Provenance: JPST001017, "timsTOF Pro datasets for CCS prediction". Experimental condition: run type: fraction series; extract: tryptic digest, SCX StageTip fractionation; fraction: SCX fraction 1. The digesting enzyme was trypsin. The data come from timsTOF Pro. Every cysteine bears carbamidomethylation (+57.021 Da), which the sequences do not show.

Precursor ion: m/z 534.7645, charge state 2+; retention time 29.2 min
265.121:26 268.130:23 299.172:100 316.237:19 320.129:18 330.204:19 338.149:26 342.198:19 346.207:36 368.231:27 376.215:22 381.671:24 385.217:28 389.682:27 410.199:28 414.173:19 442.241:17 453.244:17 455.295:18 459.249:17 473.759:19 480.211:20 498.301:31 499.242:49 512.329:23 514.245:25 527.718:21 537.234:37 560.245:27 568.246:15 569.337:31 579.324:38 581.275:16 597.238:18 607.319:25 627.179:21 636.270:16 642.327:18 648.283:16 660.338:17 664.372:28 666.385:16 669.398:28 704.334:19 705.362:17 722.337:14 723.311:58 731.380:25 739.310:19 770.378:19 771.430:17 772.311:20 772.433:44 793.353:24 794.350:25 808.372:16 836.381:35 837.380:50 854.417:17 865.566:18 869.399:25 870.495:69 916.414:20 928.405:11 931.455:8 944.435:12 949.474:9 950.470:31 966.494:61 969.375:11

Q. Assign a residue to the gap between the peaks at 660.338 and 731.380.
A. Here the gap is 71.042, a match for alanine (A) with its residue mass of 71.037.

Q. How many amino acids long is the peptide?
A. 10 residues in total.

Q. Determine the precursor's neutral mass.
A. 1067.514 Da; that is (m/z − 1.00728) times 2.

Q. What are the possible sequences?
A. AHEAQWAAGK, very strong

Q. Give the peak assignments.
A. 346.21 is y4 | 660.34 is y6 | 731.38 is y7 | 499.24 is y9(2+) | 338.15 is b3 | 537.23 is b5 | 723.31 is b6 | 794.35 is b7 | 320.13 is b3-H2O

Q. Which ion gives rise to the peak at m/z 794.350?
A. Assignment for m/z 794.350: b7, i.e. the first 7 residues (AHEAQWA), charge 1+.

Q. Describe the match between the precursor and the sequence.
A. The deviation from the calculated m/z of 534.7647 is -0.4 ppm.

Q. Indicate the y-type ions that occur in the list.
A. y4, y6, y7 and y9.